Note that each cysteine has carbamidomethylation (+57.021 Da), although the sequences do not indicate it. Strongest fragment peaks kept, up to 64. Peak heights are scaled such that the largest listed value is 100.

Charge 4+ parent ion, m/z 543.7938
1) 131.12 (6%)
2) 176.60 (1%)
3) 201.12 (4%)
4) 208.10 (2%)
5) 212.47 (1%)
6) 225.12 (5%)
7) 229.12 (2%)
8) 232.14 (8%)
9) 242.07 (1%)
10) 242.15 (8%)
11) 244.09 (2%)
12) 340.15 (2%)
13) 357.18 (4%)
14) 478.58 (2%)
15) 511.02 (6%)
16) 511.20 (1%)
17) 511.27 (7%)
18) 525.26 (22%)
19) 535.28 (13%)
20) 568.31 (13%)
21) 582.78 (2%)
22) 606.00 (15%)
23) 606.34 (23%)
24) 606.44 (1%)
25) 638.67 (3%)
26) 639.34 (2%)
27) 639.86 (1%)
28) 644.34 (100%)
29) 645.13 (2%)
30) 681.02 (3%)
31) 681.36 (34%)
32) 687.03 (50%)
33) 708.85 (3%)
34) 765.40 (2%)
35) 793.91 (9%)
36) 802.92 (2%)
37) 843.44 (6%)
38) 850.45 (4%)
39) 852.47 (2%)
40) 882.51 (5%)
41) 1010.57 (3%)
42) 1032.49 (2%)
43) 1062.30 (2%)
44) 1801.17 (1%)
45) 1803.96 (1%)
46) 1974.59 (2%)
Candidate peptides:
  IQDIVGILRDFGAQREEGR [confident]
Elemental formula: C93H154N30O30 | Monoisotopic mass: 2171.1447 Da | Share of listed intensity explained: 76% | Backbone bonds with an ion: 9 of 18 | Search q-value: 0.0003 | Measured neutral mass: 2171.146 Da | Order taken from the database: G6-I7, L8-R9, F11-E17, G18-R19
Fragment annotation:
1) 131.12 (6%) unknown
2) 176.60 (1%) unknown
3) 201.12 (4%) internal-DI-CO
4) 208.10 (2%) unknown
5) 212.47 (1%) unknown
6) 225.12 (5%) b2-NH3
7) 229.12 (2%) internal-DI
8) 232.14 (8%) y2
9) 242.07 (1%) unknown
10) 242.15 (8%) b2
11) 244.09 (2%) internal-QD
12) 340.15 (2%) b3-NH3
13) 357.18 (4%) b3
14) 478.58 (2%) y12 3+
15) 511.02 (6%) unknown
16) 511.20 (1%) unknown
17) 511.27 (7%) unknown
18) 525.26 (22%) y9 2+
19) 535.28 (13%) y14 3+
20) 568.31 (13%) y15 3+
21) 582.78 (2%) y10 2+
22) 606.00 (15%) y16 3+
23) 606.34 (23%) y16 3+ isotope
24) 606.44 (1%) unknown
25) 638.67 (3%) unknown
26) 639.34 (2%) unknown
27) 639.86 (1%) unknown
28) 644.34 (100%) y17 3+
29) 645.13 (2%) unknown
30) 681.02 (3%) unknown
31) 681.36 (34%) unknown
32) 687.03 (50%) y18 3+
33) 708.85 (3%) y12-NH3 2+
34) 765.40 (2%) y13-NH3 2+
35) 793.91 (9%) y14-NH3 2+
36) 802.92 (2%) unknown
37) 843.44 (6%) y15-NH3 2+
38) 850.45 (4%) unknown
39) 852.47 (2%) unknown
40) 882.51 (5%) unknown
41) 1010.57 (3%) unknown
42) 1032.49 (2%) y9-NH3
43) 1062.30 (2%) unknown
44) 1801.17 (1%) unknown
45) 1803.96 (1%) unknown
46) 1974.59 (2%) unknown

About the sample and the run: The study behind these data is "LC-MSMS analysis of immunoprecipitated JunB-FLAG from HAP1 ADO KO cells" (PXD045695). Derived from Homo sapiens. Conditions of this sample: strain: HAP1; material: cells; genotype: ADO knockout, transfected with JUNB-FLAG plasmid; health: chronic myelogenous leukemia derived cell line; treatment: non-targeting control siRNA; dose: 25 nM siRNA; medium: IMDM; extract: JUNB-FLAG immunoprecipitation (Flag-Trap), Arg-C digest. Instrument and fragmentation method: Orbitrap Eclipse, HCD.